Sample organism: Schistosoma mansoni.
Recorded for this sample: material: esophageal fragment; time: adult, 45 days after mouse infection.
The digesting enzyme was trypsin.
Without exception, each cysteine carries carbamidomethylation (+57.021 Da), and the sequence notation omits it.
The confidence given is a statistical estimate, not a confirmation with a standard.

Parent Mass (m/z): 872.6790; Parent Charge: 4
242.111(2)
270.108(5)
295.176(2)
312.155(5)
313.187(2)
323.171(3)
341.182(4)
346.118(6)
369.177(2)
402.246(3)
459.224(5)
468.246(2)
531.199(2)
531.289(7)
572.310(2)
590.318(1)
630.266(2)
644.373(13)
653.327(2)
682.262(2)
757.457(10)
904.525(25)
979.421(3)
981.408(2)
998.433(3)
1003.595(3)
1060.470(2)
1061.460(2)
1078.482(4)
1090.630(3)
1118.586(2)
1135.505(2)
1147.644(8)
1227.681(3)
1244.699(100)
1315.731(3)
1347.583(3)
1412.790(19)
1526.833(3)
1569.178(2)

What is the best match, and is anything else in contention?
EVTFLNDCVGPDVVNACANPAPGSVFLLENLR
Confidence: 0.99

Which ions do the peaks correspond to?
402.246 = y3, 531.289 = y4, 644.373 = y5, 757.457 = y6, 904.525 = y7, 1003.595 = y8, 1090.630 = y9, 1147.644 = y10, 1244.699 = y11, 1315.731 = y12, 1412.790 = y13, 1526.833 = y14, 590.318 = b5, 979.421 = b8, 1078.482 = b9, 1135.505 = b10, 1347.583 = b12, 1227.681 = y11-NH3, 312.155 = b3-H2O, 459.224 = b4-H2O, 572.310 = b5-H2O, 1060.470 = b9-H2O, 1061.460 = b9-NH3, 242.111 = int. PGS, 270.108 = int. GPD, 313.187 = int. VVN, 323.171 = int. PAPG, 341.182 = int. PGSV, 346.118 = int. NAC, 369.177 = int. VGPD

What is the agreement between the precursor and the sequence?
A theoretical m/z of 872.6801 puts the error at -1.2 ppm.

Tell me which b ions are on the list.
b5, b8, b9, b10 and b12.

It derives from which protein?
Phosphoglycerate kinase (PGK, P41759), residues 90 to 121 (other genes whose proteins hold it: 1).